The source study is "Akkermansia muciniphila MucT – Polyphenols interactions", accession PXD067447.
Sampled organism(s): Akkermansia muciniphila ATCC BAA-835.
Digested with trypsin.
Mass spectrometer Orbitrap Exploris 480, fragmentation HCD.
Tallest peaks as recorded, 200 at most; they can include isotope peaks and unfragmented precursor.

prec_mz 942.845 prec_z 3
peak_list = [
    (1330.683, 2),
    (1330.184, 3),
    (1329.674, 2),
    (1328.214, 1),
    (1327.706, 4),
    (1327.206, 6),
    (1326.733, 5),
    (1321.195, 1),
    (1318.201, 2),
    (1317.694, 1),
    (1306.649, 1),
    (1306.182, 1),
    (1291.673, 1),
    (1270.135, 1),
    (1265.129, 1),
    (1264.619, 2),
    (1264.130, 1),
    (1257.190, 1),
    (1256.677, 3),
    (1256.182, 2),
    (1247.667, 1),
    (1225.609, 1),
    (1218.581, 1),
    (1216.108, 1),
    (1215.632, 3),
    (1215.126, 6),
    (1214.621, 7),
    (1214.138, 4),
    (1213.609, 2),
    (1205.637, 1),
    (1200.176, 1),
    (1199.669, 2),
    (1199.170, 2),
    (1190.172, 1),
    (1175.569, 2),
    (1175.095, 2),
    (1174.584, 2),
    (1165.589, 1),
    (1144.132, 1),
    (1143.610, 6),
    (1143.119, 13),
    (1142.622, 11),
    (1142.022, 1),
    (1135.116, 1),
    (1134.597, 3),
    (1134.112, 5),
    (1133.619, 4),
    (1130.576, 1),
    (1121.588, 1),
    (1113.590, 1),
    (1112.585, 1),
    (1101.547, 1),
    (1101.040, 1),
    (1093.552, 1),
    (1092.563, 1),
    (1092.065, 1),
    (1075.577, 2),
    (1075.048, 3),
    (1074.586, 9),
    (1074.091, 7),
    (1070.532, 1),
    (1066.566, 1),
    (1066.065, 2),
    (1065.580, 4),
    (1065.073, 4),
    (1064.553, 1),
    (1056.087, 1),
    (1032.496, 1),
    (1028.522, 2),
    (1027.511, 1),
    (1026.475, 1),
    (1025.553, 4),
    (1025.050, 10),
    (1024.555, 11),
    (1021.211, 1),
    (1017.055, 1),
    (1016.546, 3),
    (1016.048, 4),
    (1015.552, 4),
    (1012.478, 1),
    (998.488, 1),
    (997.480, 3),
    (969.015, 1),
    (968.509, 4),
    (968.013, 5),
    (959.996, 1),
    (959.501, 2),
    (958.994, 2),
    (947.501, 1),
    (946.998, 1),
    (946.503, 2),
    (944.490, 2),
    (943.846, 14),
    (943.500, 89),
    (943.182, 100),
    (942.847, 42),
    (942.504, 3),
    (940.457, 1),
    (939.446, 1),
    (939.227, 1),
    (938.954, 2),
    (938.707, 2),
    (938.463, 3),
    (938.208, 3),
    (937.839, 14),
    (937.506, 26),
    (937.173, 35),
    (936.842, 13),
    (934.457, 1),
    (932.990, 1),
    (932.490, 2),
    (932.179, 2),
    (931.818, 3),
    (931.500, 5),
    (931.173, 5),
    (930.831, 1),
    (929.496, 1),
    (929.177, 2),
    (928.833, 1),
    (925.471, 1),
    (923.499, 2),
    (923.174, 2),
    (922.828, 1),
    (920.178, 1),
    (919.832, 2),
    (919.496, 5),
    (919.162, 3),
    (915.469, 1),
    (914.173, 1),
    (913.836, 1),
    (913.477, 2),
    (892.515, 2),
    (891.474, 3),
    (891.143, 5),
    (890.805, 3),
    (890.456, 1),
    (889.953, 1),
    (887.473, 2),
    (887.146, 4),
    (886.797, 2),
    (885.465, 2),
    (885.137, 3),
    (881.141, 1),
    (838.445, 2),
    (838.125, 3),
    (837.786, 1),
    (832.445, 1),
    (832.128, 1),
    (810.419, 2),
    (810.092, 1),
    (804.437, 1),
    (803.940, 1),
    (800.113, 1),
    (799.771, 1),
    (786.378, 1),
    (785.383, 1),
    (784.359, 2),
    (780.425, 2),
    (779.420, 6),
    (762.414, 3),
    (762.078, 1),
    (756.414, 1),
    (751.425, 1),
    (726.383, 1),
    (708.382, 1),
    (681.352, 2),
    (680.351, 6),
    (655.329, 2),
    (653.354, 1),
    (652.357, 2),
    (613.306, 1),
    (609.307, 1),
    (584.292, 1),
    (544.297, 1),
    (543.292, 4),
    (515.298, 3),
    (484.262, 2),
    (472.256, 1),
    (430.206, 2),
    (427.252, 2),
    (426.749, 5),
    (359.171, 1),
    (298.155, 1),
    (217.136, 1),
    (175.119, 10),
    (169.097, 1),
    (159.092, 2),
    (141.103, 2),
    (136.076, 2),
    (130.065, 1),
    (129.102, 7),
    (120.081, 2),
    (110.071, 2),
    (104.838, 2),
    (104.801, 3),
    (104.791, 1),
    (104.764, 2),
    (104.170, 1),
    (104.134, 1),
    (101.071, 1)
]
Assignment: APFNLHVLAQEAALAALEDREHVRR
Estimated confidence: 0.99
Modified residues: none | Intensity explained: 55% | Neutral mass: 2825.513 Da
Matched peaks: 175.12 is y(1) | 426.75 is y(6)^2 | 484.26 is y(7)^2 | 803.94 is y(14)^2 | 932.49 is y(16)^2 | 968.01 is y(17)^2 | 1024.56 is y(18)^2 | 1074.09 is y(19)^2 | 1142.62 is y(20)^2 | 1199.17 is y(21)^2 | 1256.18 is y(22)^2 | 837.79 is y(22)^3 | 919.16 is y(24)^3 | 169.10 is b(2) | 430.21 is b(4) | 543.29 is b(5) | 680.35 is b(6) | 779.42 is b(7) | 892.52 is b(8) | 1291.67 is b(12) | 1015.55 is y(18)-H2O^2 | 1065.07 is y(19)-H2O^2 | 1133.62 is y(20)-H2O^2 | 1247.67 is y(22)-NH3^2 | 1321.20 is y(23)-NH3^2 | 298.16 is b(3)-H2O | 1121.59 is b(21)-H2O^2 | 1317.69 is b(24)-H2O^2 | 141.10 is a(2) | 515.30 is a(5) | 652.36 is a(6) | 751.43 is a(7) | 936.84 is precursor-H2O^3 | 937.17 is precursor-NH3^3 | 942.85 is precursor^3 | 359.17 is internal PFN | 472.26 is internal PFNL | 708.38 is internal PFNLHV | 101.07 is imm. Q | 110.07 is imm. H | 120.08 is imm. F | 427.25 is y(6)^2+i | 544.30 is b(5)+i | 653.35 is a(6)+i | 681.35 is b(6)+i | 780.43 is b(7)+i | 804.44 is y(14)^2+i | 838.13 is y(22)^3+i | 919.50 is y(24)^3+i | 919.83 is y(24)^3+2i | 932.99 is y(16)^2+i | 937.51 is precursor-NH3^3+i | 937.84 is precursor-NH3^3+2i | 943.18 is precursor^3+i | 968.51 is y(17)^2+i | 969.02 is y(17)^2+2i | 1016.05 is y(18)-H2O^2+i | 1016.55 is y(18)-H2O^2+2i | 1017.06 is y(18)-H2O^2+3i | 1025.05 is y(18)^2+i | 1025.55 is y(18)^2+2i | 1065.58 is y(19)-H2O^2+i | 1074.59 is y(19)^2+i | 1134.11 is y(20)-H2O^2+i | 1143.12 is y(20)^2+i | 1199.67 is y(21)^2+i | 1200.18 is y(21)^2+2i | 1256.68 is y(22)^2+i | 1318.20 is b(24)-H2O^2+i